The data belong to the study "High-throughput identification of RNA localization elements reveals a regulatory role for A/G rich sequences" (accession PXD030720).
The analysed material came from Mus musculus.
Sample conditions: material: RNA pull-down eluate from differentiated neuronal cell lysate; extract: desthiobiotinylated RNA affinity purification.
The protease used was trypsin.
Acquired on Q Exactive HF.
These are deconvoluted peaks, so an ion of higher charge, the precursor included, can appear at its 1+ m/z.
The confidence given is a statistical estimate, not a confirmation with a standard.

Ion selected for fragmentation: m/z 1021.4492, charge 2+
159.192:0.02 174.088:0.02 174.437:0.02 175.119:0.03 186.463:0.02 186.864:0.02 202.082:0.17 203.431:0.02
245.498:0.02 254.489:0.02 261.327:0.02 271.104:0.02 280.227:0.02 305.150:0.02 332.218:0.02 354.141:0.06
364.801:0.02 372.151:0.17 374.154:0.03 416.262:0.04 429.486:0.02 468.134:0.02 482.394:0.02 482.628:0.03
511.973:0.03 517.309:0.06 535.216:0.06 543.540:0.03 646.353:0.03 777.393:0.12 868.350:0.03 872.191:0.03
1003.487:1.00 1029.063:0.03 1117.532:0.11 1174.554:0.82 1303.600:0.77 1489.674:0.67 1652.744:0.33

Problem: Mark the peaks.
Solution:
ion	m/z
a2	174.088
y1	175.119
b2	202.082
b3-H2O	271.104
b4-H2O	372.151
y3	416.262
y4	517.309
b5-H2O	535.216
y5	646.353
y6	777.393
b7	868.350
y8	1003.487
y9	1117.532
y10	1174.554
y11	1303.600
y12	1489.674
y13	1652.744

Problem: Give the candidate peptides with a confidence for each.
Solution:
1. NSSTYWEGNPEMETLQR: very strong

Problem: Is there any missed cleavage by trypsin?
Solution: No missed sites.